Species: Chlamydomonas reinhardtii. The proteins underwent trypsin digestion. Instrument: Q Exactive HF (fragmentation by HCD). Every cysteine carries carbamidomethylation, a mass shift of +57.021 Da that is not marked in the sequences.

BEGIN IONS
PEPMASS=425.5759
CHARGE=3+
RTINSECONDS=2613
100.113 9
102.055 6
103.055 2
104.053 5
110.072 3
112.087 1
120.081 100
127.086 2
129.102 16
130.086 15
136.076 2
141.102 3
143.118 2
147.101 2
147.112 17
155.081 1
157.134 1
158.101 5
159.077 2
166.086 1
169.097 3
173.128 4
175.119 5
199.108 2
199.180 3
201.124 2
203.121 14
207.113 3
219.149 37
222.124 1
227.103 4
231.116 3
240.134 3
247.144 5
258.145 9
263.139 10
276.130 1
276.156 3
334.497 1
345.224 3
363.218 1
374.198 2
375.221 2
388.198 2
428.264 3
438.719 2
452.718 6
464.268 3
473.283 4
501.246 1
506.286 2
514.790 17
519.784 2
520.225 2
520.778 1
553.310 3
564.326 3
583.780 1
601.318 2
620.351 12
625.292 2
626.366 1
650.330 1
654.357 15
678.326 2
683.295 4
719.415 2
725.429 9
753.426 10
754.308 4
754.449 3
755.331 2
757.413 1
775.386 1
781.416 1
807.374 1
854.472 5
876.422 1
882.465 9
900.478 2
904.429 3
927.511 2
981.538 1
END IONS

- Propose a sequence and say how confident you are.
  FVTGIRPEVEK
Est. probability: 99%

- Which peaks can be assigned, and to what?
  102.055 (Imm-E) | 112.087 (Imm-R-NH3) | 120.081 (Imm-F) | 129.102 (y1-H2O) | 130.086 (y1-NH3) | 147.112 (y1) | 159.077 (internal TG) | 173.128 (internal VT-CO) | 199.108 (internal PE-CO) | 201.124 (internal VT) | 219.149 (a2) | 227.103 (internal PE) | 247.144 (b2) | 258.145 (y2-H2O) | 276.156 (y2) | 375.221 (y3) | 428.264 (internal TGIR) | 464.268 (y8²⁺) | 506.286 (y9-NH3²⁺) | 514.790 (y9²⁺) | 564.326 (y10²⁺) | 601.318 (y5) | 753.426 (b7-H2O) | 757.413 (y6) | 900.478 (b8) | 927.511 (y8) | 981.538 (b9-H2O)

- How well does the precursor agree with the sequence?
  Since the calculated m/z is 425.5750, the error works out to +2.2 ppm.

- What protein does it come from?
  AAA+ ATPase domain-containing protein (CHLRE_14g627576v5, A0A2K3CYE9), residues 1138 to 1148.

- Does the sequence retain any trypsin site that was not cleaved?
  Zero.

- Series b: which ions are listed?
  b2 and b8.